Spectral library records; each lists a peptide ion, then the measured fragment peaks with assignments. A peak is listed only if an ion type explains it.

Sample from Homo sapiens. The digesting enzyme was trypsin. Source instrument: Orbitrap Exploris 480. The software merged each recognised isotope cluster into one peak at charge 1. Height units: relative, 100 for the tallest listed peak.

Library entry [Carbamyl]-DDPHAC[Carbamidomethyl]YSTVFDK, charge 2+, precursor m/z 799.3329
[207.1251,3] [internal-PH-28] [235.1201,11] [internal-PH] [262.1408,11] [y2] [306.1570,1] [internal-PHA] [371.1218,2] [b3] [409.2102,13] [y3] [480.1865,2] [a4] [508.1824,7] [b4] [508.2801,2] [y4] [579.2179,5] [b5]
[609.3294,2] [y5] [696.3624,4] [y6] [739.2509,3] [b6] [790.3308,3] [p-18(2+)] [859.4295,4] [y7] [902.3151,2] [b7] [1019.4549,15] [y8] [1072.3813,6] [b9-18] [1090.4941,27] [y9] [1171.4515,7] [b10-18]
[1189.4628,4] [b10] [1227.5522,25] [y10] [1306.5948,6] [y11-18] [1324.6051,100] [y11] [1336.5323,3] [b11] [1439.6296,6] [y12] [1451.5669,2] [b12]
Estimated confidence: 0.85

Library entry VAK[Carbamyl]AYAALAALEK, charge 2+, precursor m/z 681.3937
[143.1188,32] [a2] [147.1140,13] [y1] [171.1137,21] [b2] [243.1467,11] [internal-AK[Carbamyl]] [325.1907,15] [b3-17] [342.2182,34] [b3] [413.2544,9] [b4] [460.2867,9] [y4] [531.3240,16] [y5] [644.4077,11] [y6]
[715.4413,35] [y7] [786.4778,59] [y8] [949.5402,93] [y9] [1020.5774,100] [y10] [1174.6566,16] [y11-17] [1191.6870,13] [y11] [1245.6758,9] [y12-17]
Estimated confidence: 0.90